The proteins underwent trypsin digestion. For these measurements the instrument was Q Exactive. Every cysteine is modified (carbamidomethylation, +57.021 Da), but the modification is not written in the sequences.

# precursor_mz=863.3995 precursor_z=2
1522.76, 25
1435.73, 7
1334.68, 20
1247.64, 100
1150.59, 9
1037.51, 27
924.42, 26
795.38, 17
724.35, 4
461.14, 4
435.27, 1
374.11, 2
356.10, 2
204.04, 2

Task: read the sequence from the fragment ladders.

Taking the precursor at m/z 863.3995 with its charge of 2+, we get a neutral mass of 1724.784 Da.

y series, read from the C-terminus, beginning at water plus a proton (19.018):
y? 435.27: +416.25 = an unassigned stretch
y? 724.35: +289.08 = possibly C(+57.02) + E
y? 795.38: +71.03 = A
y? 924.42: +129.04 = E
y? 1037.51: +113.09 = L/I
y? 1150.59: +113.08 = L/I
y? 1247.64: +97.05 = P
y? 1334.68: +87.04 = S
y? 1435.73: +101.05 = T
y? 1522.76: +87.03 = S
Whole peptide (MH+) minus the last y ion: 203.03 = C(+57.02) with the terminal +43.01

Together the steps give (carb)-CSTSPLLEA<gap 289.08><gap 416.25>, with each open stretch written as its mass. Read L as L or I.

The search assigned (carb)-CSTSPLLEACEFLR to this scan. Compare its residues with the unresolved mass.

289.08 Da is C(cam)E, whose residues add up to 289.073.
416.25 Da is FLR, whose residues add up to 416.254.
Peptide mass: 1724.786 Da (calculated).

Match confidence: 90%
Fragment matches: b1 204.04, b3-H2O 374.11, y3 435.27, b4-H2O 461.14, y5 724.35, y6 795.38, y7 924.42, y8 1037.51, y9 1150.59, y10 1247.64, y11 1334.68, y12 1435.73, y13 1522.76